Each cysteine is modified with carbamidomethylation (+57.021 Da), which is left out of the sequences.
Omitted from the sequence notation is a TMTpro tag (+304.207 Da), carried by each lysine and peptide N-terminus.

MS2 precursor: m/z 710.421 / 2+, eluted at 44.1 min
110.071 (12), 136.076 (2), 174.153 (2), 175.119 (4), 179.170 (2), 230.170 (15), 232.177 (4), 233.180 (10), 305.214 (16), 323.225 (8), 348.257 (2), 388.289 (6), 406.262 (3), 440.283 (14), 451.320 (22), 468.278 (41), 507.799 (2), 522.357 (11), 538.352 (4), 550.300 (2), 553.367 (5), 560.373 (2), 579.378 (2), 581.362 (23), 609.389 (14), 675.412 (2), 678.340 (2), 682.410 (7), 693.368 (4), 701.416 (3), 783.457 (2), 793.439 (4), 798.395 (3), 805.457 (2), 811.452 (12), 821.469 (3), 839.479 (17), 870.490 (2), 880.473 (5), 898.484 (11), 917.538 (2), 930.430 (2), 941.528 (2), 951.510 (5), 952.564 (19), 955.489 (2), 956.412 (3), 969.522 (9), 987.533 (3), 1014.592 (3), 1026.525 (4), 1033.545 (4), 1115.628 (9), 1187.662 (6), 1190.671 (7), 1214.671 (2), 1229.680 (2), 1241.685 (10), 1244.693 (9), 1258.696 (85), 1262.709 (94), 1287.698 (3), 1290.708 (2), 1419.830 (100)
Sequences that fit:
1. YIETSAK - possible, 50%
2. YLETSAK - possible, 50%
The sequence fits with Ile and with Leu.
Annotation (top candidate): 136.076: Y immonium | 305.214: tag ion | 440.283: a1 | 451.320: y1 | 468.278: b1 | 522.357: y2 | 553.367: a2 | 581.362: b2 | 609.389: y3 | 682.410: a3 | 701.416: precursor-H2O(2+) | 783.457: a4 | 793.439: b4-H2O | 811.452: b4 | 821.469: y5-H2O | 839.479: y5 | 870.490: a5 | 880.473: b5-H2O | 898.484: b5 | 941.528: a6 | 951.510: b6-H2O | 952.564: y6 | 969.522: b6 | 1419.830: precursor

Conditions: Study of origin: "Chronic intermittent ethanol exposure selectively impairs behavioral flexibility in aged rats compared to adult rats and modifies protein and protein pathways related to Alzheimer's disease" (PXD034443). The origin of the sample is Rattus norvegicus. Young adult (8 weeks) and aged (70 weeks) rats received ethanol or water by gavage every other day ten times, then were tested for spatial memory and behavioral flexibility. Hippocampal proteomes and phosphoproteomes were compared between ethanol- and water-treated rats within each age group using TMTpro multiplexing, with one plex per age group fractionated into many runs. The sample: material: hippocampus; time: aged (70 weeks old at start); tmt mix: ethanol gavage and water gavage rats; fraction: 17. Proteolysis: trypsin. Spectrometer: Q Exactive HF.